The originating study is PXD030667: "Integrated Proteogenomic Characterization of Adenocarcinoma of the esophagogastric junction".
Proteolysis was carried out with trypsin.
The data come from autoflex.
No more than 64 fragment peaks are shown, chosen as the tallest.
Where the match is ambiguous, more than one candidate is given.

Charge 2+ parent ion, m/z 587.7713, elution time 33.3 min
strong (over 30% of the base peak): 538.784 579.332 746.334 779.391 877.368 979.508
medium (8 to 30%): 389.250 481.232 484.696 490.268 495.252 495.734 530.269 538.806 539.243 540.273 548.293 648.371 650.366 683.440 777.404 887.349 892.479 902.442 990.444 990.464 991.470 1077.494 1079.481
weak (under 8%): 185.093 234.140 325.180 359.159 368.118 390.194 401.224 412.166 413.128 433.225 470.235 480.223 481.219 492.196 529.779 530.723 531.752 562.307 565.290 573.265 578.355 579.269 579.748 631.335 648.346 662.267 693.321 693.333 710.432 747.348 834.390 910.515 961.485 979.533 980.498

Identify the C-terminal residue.
That is arginine (R).

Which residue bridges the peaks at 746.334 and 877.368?
Gap 131.034: methionine (M), residue mass 131.040.

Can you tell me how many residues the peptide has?
Peptide length = 10 residues.

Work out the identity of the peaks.
y5 579.33
y6 746.33
y7 877.37
y8 990.46
y8(2+) 495.73
y9 1077.49
y9(2+) 539.24
b2 185.09
b8 887.35
y5-17 562.31
y7-98 779.39
y8-98 892.48
y9-98 979.51
y9-98(2+) 490.27
b9-98 902.44
prec-98(2+) 538.78
prec-17(2+) 579.27

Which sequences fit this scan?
{"PSIMS[+79.9663]PGHLR": 0.99}

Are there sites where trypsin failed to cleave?
Zero missed sites.

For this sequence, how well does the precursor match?
A theoretical m/z of 587.7756 puts the error at -7.3 ppm.

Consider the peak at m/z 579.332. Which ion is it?
It is y5 at m/z 579.332: the last 5 residues (PGHLR), charge 1+.

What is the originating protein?
Protein furry homolog (FRY, Q5TBA9), residues 928 to 937.